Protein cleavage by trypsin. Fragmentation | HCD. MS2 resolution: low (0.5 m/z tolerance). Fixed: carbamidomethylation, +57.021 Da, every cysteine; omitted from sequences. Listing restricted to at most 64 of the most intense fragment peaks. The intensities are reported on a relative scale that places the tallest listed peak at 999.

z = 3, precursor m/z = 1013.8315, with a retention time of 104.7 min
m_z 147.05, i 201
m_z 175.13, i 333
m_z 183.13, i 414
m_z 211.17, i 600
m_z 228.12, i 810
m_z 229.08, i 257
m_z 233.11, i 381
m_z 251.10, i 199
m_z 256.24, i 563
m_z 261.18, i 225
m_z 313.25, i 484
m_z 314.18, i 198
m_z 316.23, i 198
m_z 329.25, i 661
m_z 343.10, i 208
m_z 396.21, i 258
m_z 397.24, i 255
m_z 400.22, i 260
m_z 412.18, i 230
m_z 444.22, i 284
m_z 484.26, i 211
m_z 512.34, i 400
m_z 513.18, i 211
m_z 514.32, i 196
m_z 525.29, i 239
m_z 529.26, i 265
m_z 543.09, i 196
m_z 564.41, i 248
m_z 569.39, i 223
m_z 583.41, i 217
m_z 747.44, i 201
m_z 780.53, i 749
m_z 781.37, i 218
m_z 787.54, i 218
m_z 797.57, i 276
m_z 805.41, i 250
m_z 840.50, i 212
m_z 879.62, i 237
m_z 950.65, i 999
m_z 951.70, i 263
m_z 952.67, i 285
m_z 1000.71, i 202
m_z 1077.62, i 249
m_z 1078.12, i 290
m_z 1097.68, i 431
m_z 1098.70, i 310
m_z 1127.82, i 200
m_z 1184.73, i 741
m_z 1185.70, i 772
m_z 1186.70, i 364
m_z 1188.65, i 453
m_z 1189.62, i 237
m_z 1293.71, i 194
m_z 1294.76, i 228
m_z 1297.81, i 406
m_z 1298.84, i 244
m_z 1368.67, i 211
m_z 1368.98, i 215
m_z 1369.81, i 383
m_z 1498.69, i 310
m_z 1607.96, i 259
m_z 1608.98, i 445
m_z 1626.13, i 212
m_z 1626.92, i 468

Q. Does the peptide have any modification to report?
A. No modifications to list.

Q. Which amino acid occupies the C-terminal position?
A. The residue is arginine (R).

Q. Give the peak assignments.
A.
175.13: y1+
564.41: y4+
780.53: y6+
879.62: y7+
950.65: y8+
1097.68: y9+
1184.73: y10+
1297.81: y11+
1368.98: y12+
543.09: y14+++
1077.62: y19++
228.12: b3+
787.54: b8+
1000.71: b10+
1607.96: y14-H2O+
583.41: b6-H2O+
781.37: y6+ isotope
951.70: y8+ isotope
1098.70: y9+ isotope
1298.84: y11+ isotope

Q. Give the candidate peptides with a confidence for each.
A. LGGLMEADVNEEGVQEALSFAVSEFNKR, probability 0.99

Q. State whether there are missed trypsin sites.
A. missed=1; after K27.